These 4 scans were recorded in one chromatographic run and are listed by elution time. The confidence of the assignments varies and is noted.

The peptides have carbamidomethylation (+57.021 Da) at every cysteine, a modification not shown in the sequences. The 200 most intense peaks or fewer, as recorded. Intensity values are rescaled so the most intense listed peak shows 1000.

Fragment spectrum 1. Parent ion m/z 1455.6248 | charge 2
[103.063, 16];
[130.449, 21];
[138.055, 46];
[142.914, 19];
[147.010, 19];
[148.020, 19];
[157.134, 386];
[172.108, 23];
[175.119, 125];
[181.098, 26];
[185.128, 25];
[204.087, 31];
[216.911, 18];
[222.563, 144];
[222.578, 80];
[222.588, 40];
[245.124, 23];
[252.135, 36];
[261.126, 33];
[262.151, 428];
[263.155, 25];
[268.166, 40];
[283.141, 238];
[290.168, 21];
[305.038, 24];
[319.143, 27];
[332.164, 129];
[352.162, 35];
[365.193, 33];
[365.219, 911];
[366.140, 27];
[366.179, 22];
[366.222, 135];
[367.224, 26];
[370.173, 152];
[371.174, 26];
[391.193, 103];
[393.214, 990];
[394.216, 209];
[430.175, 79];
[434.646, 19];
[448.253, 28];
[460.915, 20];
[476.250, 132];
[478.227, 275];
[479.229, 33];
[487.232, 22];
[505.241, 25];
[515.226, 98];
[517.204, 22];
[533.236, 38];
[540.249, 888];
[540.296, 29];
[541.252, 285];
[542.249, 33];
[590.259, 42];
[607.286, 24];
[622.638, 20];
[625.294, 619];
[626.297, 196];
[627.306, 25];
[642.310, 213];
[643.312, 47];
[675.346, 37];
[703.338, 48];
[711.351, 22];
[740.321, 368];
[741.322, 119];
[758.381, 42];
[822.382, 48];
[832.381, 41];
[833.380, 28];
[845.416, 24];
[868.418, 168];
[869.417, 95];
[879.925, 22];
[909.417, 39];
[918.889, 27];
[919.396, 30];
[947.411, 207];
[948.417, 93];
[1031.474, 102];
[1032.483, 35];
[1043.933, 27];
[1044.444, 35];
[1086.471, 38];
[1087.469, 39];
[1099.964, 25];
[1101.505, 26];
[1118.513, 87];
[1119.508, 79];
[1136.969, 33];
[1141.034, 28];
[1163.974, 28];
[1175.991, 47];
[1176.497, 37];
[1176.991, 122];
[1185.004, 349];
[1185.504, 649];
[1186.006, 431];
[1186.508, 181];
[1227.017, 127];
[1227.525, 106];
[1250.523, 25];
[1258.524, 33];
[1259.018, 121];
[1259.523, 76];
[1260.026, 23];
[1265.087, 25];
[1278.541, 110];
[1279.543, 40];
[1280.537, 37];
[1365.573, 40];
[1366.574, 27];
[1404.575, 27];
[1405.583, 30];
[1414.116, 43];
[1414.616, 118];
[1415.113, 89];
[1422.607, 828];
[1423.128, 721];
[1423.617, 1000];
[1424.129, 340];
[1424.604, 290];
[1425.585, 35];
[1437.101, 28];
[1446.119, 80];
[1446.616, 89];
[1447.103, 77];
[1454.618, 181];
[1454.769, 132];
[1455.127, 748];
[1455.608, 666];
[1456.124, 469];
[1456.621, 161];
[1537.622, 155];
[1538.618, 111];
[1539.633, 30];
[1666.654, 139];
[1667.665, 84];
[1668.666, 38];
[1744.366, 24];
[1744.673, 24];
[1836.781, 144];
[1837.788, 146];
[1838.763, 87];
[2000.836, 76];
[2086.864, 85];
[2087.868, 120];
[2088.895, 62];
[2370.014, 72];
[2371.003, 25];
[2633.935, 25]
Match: QPAIMPGQ[Deamidated]SYGLEDGSCSYKDFSESR - 40% / Q[Deamidated]PAIMPGQSYGLEDGSCSYKDFSESR - 35% / QPAIMPGQSYGLEDGSCSYKDFSESR selected as M+1 - 10%
Peak identities for the leading candidate:
175.119	y1+
262.151	y2+
391.193	y3+
478.227	y4+
625.294	y5+
740.321	y6+
868.418	y7+
1031.474	y8+
1118.513	y9+
1278.541	y10+
1365.573	y11+
1422.607	y12+
1537.622	y13+
1666.654	y14+
1836.781	y16+
918.889	y16++
2086.864	y18+
1043.933	y18++
1136.969	y20++
1185.504	y21++
245.124	y2-NH3+
607.286	y5-H2O+
1404.575	y12-H2O+
1176.991	y21-NH3++
393.214	b4-NH3+
157.134	internal AI-CO
185.128	internal AI
263.155	y2+ 13C
394.216	b4-NH3+ 13C
479.229	y4+ 13C
626.297	y5+ 13C
627.306	y5+ 13C2
741.322	y6+ 13C
869.417	y7+ 13C
919.396	y16++ 13C
1032.483	y8+ 13C
1119.508	y9+ 13C
1186.006	y21++ 13C
1186.508	y21++ 13C2
1279.543	y10+ 13C
1280.537	y10+ 13C2
1366.574	y11+ 13C
1405.583	y12-H2O+ 13C
1423.617	y12+ 13C
1538.618	y13+ 13C
1539.633	y13+ 13C2
1667.665	y14+ 13C
1668.666	y14+ 13C2
1837.788	y16+ 13C
2087.868	y18+ 13C

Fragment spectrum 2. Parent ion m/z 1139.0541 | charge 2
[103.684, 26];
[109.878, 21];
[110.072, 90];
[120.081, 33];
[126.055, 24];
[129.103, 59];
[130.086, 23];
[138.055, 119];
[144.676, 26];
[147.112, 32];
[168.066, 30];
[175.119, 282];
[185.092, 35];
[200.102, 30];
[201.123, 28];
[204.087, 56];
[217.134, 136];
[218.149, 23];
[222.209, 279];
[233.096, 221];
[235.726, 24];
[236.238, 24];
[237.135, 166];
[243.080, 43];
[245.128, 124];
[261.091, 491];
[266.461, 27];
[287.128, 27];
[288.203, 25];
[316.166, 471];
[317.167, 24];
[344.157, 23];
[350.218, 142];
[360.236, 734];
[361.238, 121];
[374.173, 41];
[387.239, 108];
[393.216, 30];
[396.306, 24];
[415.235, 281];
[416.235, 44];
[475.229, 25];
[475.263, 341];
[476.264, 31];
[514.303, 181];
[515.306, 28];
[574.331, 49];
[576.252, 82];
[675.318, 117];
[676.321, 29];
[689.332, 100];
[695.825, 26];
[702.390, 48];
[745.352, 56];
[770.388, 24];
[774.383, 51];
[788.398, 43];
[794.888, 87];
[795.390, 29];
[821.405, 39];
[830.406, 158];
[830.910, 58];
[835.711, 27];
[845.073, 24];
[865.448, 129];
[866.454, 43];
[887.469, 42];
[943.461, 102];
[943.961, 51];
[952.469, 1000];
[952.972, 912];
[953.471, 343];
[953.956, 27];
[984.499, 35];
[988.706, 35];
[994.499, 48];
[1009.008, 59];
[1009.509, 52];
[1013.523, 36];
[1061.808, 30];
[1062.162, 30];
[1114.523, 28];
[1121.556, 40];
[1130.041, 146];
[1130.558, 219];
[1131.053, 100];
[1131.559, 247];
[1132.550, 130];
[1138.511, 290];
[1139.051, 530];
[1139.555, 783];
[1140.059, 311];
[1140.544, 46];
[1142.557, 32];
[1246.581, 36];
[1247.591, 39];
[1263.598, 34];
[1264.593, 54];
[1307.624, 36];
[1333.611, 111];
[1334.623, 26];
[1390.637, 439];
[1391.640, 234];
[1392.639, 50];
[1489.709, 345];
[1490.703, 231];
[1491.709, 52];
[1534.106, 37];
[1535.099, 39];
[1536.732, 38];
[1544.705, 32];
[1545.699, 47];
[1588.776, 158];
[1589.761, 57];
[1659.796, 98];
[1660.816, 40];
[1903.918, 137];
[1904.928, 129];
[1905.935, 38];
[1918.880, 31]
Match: EMIPFAVVGSDHEYQVN[Deamidated]GKR - 99%
Calculated monoisotopic mass: 2276.0896 Da
Intensity explained: 78%
Bonds covered: 16 of 19
Peak identities:
175.119	y1+
360.236	y3+
475.263	y4+
574.331	y5+
702.390	y6+
865.448	y7+
994.499	y8+
1131.559	y9+
1246.581	y10+
1333.611	y11+
1390.637	y12+
695.825	y12++
1489.709	y13+
745.352	y13++
1588.776	y14+
794.888	y14++
1659.796	y15+
830.406	y15++
1903.918	y17+
952.469	y17++
1009.008	y18++
261.091	b2+
374.173	b3+
689.332	b6+
788.398	b7+
887.469	b8+
1114.523	y9-NH3+
821.405	y15-H2O++
943.461	y17-H2O++
243.080	b2-H2O+
770.388	b7-H2O+
1013.523	b10-H2O+
233.096	a2+
1130.041	precursor-H2O++
1139.051	precursor++
217.134	internal PF-CO
245.128	internal PF
316.166	internal PFA
415.235	internal PFAV
514.303	internal PFAVV
110.072	imm(H)
120.081	imm(F)
317.167	internal PFA 13C
361.238	y3+ 13C
416.235	internal PFAV 13C
476.264	y4+ 13C
515.306	internal PFAVV 13C
795.390	y14++ 13C
830.910	y15++ 13C
866.454	y7+ 13C
943.961	y17-H2O++ 13C
952.972	y17++ 13C
953.471	y17++ 13C2
1009.509	y18++ 13C
1139.555	precursor++ 13C
1140.059	precursor++ 13C2
1247.591	y10+ 13C
1334.623	y11+ 13C
1391.640	y12+ 13C
1392.639	y12+ 13C2
1490.703	y13+ 13C
1491.709	y13+ 13C2
1904.928	y17+ 13C
1905.935	y17+ 13C2

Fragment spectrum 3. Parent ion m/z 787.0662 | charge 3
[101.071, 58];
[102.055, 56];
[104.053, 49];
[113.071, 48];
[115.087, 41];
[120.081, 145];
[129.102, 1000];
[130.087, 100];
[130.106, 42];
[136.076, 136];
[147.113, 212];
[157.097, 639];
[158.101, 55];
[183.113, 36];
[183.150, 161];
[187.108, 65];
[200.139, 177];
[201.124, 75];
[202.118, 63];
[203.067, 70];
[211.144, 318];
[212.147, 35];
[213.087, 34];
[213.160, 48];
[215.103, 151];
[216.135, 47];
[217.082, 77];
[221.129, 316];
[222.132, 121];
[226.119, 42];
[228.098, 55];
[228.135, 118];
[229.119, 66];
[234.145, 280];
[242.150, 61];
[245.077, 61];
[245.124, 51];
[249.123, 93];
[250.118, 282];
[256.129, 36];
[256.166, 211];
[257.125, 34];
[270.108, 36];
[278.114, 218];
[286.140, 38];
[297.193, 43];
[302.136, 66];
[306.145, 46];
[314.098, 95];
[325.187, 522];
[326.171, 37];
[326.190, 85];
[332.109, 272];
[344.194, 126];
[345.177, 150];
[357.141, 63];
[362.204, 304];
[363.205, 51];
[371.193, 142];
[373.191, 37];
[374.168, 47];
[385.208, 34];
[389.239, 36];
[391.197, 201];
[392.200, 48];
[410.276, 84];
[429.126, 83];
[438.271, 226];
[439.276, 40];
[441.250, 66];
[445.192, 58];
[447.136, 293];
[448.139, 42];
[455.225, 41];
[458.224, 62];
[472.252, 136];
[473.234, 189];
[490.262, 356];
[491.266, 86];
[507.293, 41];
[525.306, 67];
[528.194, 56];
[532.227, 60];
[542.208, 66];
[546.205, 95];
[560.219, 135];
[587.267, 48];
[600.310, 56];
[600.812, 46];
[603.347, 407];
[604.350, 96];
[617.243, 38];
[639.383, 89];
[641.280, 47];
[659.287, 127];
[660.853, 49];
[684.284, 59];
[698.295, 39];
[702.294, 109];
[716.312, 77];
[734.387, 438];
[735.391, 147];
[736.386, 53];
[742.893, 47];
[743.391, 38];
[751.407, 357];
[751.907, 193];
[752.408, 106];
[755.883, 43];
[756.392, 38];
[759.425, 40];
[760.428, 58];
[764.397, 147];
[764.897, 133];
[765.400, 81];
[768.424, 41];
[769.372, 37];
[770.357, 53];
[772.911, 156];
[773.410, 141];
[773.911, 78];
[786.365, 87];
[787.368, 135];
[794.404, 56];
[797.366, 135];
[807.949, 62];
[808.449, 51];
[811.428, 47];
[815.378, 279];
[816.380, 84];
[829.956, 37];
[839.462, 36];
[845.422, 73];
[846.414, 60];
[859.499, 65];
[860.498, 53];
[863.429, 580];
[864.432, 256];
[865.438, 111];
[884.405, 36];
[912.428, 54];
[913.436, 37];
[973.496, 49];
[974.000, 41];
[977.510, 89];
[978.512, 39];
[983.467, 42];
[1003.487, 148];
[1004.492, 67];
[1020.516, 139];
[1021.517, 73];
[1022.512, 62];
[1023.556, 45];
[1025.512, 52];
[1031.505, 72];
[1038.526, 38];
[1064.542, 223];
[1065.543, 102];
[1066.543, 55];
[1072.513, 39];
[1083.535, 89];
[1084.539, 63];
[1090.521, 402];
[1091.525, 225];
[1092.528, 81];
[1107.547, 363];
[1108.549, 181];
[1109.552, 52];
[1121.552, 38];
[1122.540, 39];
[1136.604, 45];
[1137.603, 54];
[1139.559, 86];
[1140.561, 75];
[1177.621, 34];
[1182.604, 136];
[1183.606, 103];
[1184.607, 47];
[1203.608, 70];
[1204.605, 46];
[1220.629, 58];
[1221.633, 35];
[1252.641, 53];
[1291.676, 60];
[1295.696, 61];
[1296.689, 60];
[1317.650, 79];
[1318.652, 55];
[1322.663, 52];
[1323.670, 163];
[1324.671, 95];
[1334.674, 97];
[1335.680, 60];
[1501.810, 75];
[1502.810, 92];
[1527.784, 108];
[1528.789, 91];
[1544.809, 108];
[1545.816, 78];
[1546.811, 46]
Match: GVVDSEDLPLNISR[Deamidated]EMLQQSK - 99%
Calculated monoisotopic mass: 2358.1737 Da
Intensity explained: 66%
Bonds covered: 19 of 20
Peak identities:
147.113	y1+
234.145	y2+
362.204	y3+
490.262	y4+
603.347	y5+
734.387	y6+
863.429	y7+
1020.516	y8+
1107.547	y9+
1220.629	y10+
1334.674	y11+
1544.809	y13+
772.911	y13++
157.097	b2+
256.166	b3+
371.193	b4+
458.224	b5+
587.267	b6+
702.294	b7+
815.378	b8+
912.428	b9+
1025.512	b10+
1139.559	b11+
1252.641	b12+
130.087	y1-NH3+
216.135	y2-H2O+
344.194	y3-H2O+
345.177	y3-NH3+
472.252	y4-H2O+
473.234	y4-NH3+
845.422	y7-H2O+
1003.487	y8-NH3+
1090.521	y9-NH3+
1203.608	y10-NH3+
1317.650	y11-NH3+
1527.784	y13-NH3+
764.397	y13-NH3++
684.284	b7-H2O+
797.366	b8-H2O+
1121.552	b11-H2O+
1122.540	b11-NH3+
129.102	a2+
183.113	internal IS-H2O
183.150	internal LP-CO
187.108	internal VD-CO
200.139	internal LN-CO
201.124	internal IS
203.067	internal DS
211.144	internal LP
215.103	internal VD
217.082	internal SE
228.135	internal LN
229.119	internal DL
242.150	internal LQ
245.077	internal ED
245.124	internal SR[Deamidated]
257.125	internal QQ
302.136	internal VDS
314.098	internal DSE-H2O
325.187	internal PLN
326.171	internal DLP
332.109	internal DSE
373.191	internal MLQ
374.168	internal SR[Deamidated]E
438.271	internal LPLN
445.192	internal SEDL
447.136	internal DSED
525.306	internal PLNIS
101.071	imm(Q)
102.055	imm(E)
104.053	imm(M)
130.106	a2+ 13C
158.101	b2+ 13C
212.147	internal LP 13C
326.190	internal PLN 13C
363.205	y3+ 13C
439.276	internal LPLN 13C
448.139	internal DSED 13C
491.266	y4+ 13C
604.350	y5+ 13C
735.391	y6+ 13C
764.897	y13-NH3++ 13C
765.400	y13-NH3++ 13C2
773.410	y13++ 13C
773.911	y13++ 13C2
816.380	b8+ 13C
864.432	y7+ 13C
865.438	y7+ 13C2
913.436	b9+ 13C
1004.492	y8-NH3+ 13C
1021.517	y8+ 13C
1091.525	y9-NH3+ 13C
1092.528	y9-NH3+ 13C2
1108.549	y9+ 13C
1109.552	y9+ 13C2
1140.561	b11+ 13C
1204.605	y10-NH3+ 13C
1221.633	y10+ 13C
1318.652	y11-NH3+ 13C
1335.680	y11+ 13C
1528.789	y13-NH3+ 13C
1545.816	y13+ 13C
1546.811	y13+ 13C2

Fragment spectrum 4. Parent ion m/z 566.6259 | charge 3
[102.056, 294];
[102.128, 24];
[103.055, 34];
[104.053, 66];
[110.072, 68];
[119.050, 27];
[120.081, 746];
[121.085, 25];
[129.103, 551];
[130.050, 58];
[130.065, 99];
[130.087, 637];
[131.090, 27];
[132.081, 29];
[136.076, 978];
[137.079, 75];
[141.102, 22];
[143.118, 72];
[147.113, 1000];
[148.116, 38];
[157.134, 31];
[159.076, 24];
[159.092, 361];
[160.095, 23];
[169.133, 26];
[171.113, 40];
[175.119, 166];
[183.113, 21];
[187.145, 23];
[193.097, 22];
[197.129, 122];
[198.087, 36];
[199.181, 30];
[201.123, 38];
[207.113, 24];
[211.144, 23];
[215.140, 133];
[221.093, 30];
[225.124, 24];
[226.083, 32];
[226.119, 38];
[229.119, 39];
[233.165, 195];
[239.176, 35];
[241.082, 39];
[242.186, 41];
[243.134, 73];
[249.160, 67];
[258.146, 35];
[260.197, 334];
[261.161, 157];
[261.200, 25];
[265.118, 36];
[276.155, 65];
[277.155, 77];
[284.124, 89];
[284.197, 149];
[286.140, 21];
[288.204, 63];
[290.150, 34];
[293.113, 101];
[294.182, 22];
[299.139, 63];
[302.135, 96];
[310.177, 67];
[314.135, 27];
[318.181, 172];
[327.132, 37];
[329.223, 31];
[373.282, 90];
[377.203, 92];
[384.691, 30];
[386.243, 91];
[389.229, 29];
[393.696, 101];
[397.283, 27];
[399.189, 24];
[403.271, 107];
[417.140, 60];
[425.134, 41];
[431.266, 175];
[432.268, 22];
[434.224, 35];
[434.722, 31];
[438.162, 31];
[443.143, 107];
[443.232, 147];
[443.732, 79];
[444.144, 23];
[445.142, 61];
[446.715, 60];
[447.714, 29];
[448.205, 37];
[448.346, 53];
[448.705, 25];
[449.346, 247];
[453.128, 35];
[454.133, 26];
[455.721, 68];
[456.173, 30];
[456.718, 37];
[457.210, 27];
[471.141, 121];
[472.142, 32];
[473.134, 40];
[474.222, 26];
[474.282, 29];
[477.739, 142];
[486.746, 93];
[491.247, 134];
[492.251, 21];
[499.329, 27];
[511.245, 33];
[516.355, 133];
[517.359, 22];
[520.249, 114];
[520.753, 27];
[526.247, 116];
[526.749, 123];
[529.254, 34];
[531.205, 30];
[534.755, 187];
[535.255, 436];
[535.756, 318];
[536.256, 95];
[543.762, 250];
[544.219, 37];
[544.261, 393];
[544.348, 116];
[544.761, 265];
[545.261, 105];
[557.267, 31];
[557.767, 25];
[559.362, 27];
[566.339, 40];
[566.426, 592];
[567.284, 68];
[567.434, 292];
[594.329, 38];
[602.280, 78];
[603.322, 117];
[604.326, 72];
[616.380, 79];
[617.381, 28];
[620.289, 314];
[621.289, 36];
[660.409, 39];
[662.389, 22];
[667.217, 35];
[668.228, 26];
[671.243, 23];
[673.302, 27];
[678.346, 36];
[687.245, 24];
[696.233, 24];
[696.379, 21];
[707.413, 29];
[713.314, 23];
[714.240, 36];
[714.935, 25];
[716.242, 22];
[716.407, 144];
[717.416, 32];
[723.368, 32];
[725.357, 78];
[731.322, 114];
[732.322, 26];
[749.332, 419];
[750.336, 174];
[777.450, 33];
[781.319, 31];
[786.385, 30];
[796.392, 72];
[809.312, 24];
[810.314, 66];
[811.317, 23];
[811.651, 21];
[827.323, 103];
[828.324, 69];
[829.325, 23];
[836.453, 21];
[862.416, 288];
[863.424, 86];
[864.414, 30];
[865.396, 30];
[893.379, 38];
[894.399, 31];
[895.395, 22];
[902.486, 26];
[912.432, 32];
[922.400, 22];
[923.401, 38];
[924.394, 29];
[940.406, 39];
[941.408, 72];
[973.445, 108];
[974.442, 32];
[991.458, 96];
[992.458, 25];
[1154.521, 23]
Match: FLGLLYELEENTEK - 99%
Calculated monoisotopic mass: 1696.8560 Da
Intensity explained: 46%
Bonds covered: 12 of 13
Peak identities:
147.113	y1+
276.155	y2+
377.203	y3+
491.247	y4+
620.289	y5+
749.332	y6+
862.416	y7+
991.458	y8+
1154.521	y9+
261.161	b2+
318.181	b3+
431.266	b4+
544.348	b5+
707.413	b6+
836.453	b7+
129.103	y1-H2O+
130.087	y1-NH3+
258.146	y2-H2O+
474.222	y4-NH3+
602.280	y5-H2O+
302.135	y5-NH3++
731.322	y6-H2O+
973.445	y8-H2O+
233.165	a2+
403.271	a4+
516.355	a5+
143.118	internal LG-CO
171.113	internal LG
215.140	internal EL-CO
225.124	internal EL-H2O
243.134	internal EL
249.160	internal LY-CO
265.118	internal YE-CO
277.155	internal LY
284.197	internal LGL
293.113	internal YE
397.283	internal LGLL
102.056	imm(E)
120.081	imm(F)
136.076	imm(Y)
121.085	imm(F) 13C
131.090	y1-NH3+ 13C
137.079	imm(Y) 13C
148.116	y1+ 13C
432.268	b4+ 13C
492.251	y4+ 13C
517.359	a5+ 13C
621.289	y5+ 13C
732.322	y6-H2O+ 13C
750.336	y6+ 13C
863.424	y7+ 13C
974.442	y8-H2O+ 13C
992.458	y8+ 13C

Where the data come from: The biological material was derived from Homo sapiens. Sample conditions: material: bladder tissue; method: LC-MS/MS, Q Exactive HF. The sample was digested using trypsin. Fragmentation was done with HCD.